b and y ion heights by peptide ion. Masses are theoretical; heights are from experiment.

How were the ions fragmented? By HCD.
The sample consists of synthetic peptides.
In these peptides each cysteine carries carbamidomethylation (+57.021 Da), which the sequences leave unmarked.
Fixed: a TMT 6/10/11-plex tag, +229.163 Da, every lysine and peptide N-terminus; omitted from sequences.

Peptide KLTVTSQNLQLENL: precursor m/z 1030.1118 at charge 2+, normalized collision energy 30
246.145	6	y2
375.187	2	y3
488.271	2	y4
587.428	5	b1
608.887	11	b7²⁺
616.330	2	y5
665.908	55	b8²⁺
700.512	4	b2
722.450	59	b9²⁺
786.480	100	b10²⁺
801.560	4	b3
843.022	29	b11²⁺
900.628	9	b4
907.543	28	b12²⁺
964.565	10	b13²⁺
1001.676	6	b5
1088.708	4	b6
1216.767	6	b7
1330.809	9	b8
1443.894	8	b9
1571.952	5	b10

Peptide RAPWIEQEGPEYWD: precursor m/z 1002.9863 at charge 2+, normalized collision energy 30
320.124	10	y2
386.271	11	b1
457.308	9	b2
483.187	5	y3
555.817	6	b7²⁺
620.338	19	b8²⁺
648.849	15	b9²⁺
697.375	7	b10²⁺
709.283	9	y5
740.440	7	b4
761.896	100	b11²⁺
766.304	8	y6
843.428	77	b12²⁺
853.525	12	b5
895.347	3	y7
936.468	29	b13²⁺
982.567	15	b6
1023.405	2	y8
1110.626	7	b7
1239.668	15	b8
1296.690	12	b9
1522.785	10	b11
1685.849	4	b12

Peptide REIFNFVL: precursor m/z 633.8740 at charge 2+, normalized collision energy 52
132.102	21	y1
231.170	15	y2
386.271	100	b1
388.237	31	b4²⁺
445.258	71	b5²⁺
515.314	71	b2
628.398	62	b3
775.466	37	b4
889.509	92	b5

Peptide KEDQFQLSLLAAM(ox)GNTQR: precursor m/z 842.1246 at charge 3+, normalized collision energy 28
416.252	82	b3²⁺
480.282	9	b4²⁺
553.816	18	b5²⁺
575.290	18	y5
617.845	82	b6²⁺
674.387	82	b7²⁺
717.903	73	b8²⁺
722.325	18	y6
774.445	82	b9²⁺
793.362	36	y7
830.987	100	b10²⁺
831.498	73	b3
864.399	55	y8
866.506	55	b11²⁺
902.024	18	b12²⁺
977.483	27	y9
1090.567	9	y10
1177.599	18	y11

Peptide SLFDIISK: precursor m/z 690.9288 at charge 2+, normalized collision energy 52
317.202	100	b1
376.276	16	y1
430.286	36	b2
463.308	24	y2
576.392	8	y3
577.355	14	b3
689.476	4	y4
692.382	93	b4
804.503	2	y5
805.466	4	b5